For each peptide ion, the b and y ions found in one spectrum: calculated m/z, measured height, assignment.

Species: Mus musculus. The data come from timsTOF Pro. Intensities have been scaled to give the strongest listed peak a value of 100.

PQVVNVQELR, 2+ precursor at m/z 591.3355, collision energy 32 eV
325.187 20 b(3)
417.246 30 y(3)
424.255 20 b(4)
538.298 31 b(5)
545.304 48 y(4)
637.367 9 b(6)
644.373 38 y(5)
758.416 62 y(6)
765.425 34 b(7)
857.484 100 y(7)
956.552 45 y(8)
1084.611 27 y(9)

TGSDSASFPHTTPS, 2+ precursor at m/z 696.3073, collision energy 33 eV
361.135 30 b(4)
405.198 40 y(4)
448.167 46 b(5)
519.205 34 b(6)
542.257 27 y(5)
606.237 37 b(7)
639.310 100 y(6)
753.305 6 b(8)
786.378 50 y(7)
873.410 54 y(8)
944.447 37 y(9)
987.417 30 b(10)
1031.479 45 y(10)

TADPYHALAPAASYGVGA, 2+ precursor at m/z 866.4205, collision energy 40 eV
466.230 43 y(5)
548.235 67 b(5)
553.262 18 y(6)
624.299 42 y(7)
685.294 57 b(6)
695.336 23 y(8)
756.331 50 b(7)
792.389 57 y(9)
863.426 44 y(10)
869.415 44 b(8)
940.452 100 b(9)
1037.505 31 b(10)

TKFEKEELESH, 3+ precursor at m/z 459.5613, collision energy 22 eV
372.151 79 y(3)
377.218 89 b(3)
382.203 62 b(6)++
436.211 79 y(7)++
446.724 89 b(7)++
485.235 68 y(4)
500.733 47 y(8)++
503.266 100 b(8)++
574.267 85 y(9)++
614.278 51 y(5)
743.321 57 y(6)
871.416 57 y(7)
892.441 45 b(7)
1000.458 44 y(8)

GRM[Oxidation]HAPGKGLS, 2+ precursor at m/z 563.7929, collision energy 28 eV
498.224 32 b(4)
558.325 100 y(6)
569.261 49 b(5)
629.362 43 y(7)
666.314 39 b(6)
723.336 23 b(7)
766.421 40 y(8)
851.430 45 b(8)

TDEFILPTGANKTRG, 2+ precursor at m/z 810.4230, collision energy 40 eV
346.124 57 b(3)
493.193 27 b(4)
606.277 73 b(5)
646.363 12 y(6)
703.385 39 y(7)
719.361 10 b(6)
804.432 22 y(8)
901.485 100 y(9)
917.461 9 b(8)
1014.569 36 y(10)

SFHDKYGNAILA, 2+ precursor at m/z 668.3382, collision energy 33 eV
316.223 78 y(3)
372.167 81 b(3)
487.194 66 b(4)
558.325 45 y(6)
615.289 65 b(5)
721.388 27 y(7)
778.352 52 b(6)
835.373 55 b(7)
849.483 31 y(8)
949.416 69 b(8)
964.510 52 y(9)
1020.453 100 b(9)
1101.569 34 y(10)

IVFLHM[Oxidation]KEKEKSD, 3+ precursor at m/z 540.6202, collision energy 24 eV
349.172 38 y(3)
360.228 45 b(3)
505.745 39 y(8)++
574.274 58 y(9)++
606.309 38 y(5)
630.816 83 y(10)++
704.350 100 y(11)++
743.908 65 b(12)++
753.885 60 y(12)++
885.502 36 b(7)
1010.482 46 y(8)

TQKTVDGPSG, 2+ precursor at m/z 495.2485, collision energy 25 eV
317.146 28 y(4)
358.208 16 b(3)
432.173 41 y(5)
459.256 36 b(4)
558.325 48 b(5)
632.289 27 y(7)
673.352 34 b(6)
730.373 25 b(7)
760.384 100 y(8)
888.442 34 y(9)
914.458 42 b(9)